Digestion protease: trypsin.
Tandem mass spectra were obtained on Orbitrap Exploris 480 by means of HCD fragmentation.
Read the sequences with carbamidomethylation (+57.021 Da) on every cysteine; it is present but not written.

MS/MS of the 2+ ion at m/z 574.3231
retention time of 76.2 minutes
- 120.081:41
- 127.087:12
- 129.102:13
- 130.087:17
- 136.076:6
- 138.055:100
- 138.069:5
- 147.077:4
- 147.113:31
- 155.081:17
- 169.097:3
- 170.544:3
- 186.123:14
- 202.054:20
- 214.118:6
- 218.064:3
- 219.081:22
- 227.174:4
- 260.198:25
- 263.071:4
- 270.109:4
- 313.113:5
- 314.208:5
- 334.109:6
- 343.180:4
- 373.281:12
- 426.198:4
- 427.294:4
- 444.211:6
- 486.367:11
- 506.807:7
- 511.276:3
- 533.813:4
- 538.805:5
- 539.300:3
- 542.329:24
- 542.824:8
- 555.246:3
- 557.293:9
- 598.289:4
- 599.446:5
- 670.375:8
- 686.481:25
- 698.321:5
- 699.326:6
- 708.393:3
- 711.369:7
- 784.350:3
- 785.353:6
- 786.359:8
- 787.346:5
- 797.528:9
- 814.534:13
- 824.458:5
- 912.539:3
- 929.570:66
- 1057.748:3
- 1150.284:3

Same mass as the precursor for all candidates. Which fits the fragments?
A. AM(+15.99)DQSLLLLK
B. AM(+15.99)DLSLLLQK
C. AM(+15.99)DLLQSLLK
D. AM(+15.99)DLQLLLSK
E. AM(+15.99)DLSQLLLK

It's A: AM(+15.99)DQSLLLLK.

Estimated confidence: near certain, 99%
Interpreted peaks: y1-H2O at 129.10; y1-NH3 at 130.09; y1 at 147.11; b2-CH4SO at 155.08; b2 at 219.08; y2 at 260.20; b3-CH4SO at 270.11; int. SLL at 314.21; b3 at 334.11; y3 at 373.28; int. SLLL at 427.29; int. DQSL at 444.21; y4 at 486.37; y9-CH4SO++ at 506.81; y9++ at 538.81; b6-CH4SO at 598.29; y5 at 599.45; y6 at 686.48; b7-CH4SO at 711.37; y7 at 814.53; b8-CH4SO at 824.46; y8-NH3 at 912.54; y8 at 929.57